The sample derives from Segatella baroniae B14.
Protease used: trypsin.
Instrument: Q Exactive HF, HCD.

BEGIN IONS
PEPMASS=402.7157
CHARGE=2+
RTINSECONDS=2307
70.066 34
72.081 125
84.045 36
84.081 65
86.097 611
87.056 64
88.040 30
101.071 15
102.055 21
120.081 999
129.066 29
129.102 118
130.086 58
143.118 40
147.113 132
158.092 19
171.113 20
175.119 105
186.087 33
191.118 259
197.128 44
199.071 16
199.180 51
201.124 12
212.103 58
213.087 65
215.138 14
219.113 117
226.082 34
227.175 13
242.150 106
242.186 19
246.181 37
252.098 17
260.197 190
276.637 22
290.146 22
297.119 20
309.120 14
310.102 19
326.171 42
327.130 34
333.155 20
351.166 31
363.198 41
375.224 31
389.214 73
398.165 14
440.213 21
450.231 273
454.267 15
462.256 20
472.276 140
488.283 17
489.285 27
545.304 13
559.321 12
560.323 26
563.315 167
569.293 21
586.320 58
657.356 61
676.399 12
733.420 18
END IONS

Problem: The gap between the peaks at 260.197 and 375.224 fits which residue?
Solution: For a gap of 115.027, the match is aspartate (D), with residue mass 115.027.

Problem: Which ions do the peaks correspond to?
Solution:
- 147.113: y1
- 260.197: y2
- 375.224: y3
- 472.276: y4
- 586.320: y5
- 657.356: y6
- 219.113: b2
- 333.155: b3
- 129.102: y1-H2O
- 130.086: y1-NH3
- 242.186: y2-H2O
- 454.267: y4-H2O
- 569.293: y5-NH3
- 191.118: a2
- 158.092: internal-AN-CO
- 186.087: internal-AN
- 212.103: internal-NP
- 213.087: internal-PD
- 326.171: internal-PDL
- 327.130: internal-NPD
- 398.165: internal-ANPD
- 440.213: internal-NPDL
- 70.066: imm. P
- 84.081: imm. K-NH3
- 86.097: imm. L/I
- 87.056: imm. N
- 88.040: imm. D
- 120.081: imm. F

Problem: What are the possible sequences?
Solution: FANPDLK, confident
Looks chimeric with: AGLLSSTR/2 at m/z 402.73, with b2 129.066, y1 175.119, b3 242.150, y3 363.198, y4 450.231, y5 563.315, y6 676.399, y7 733.420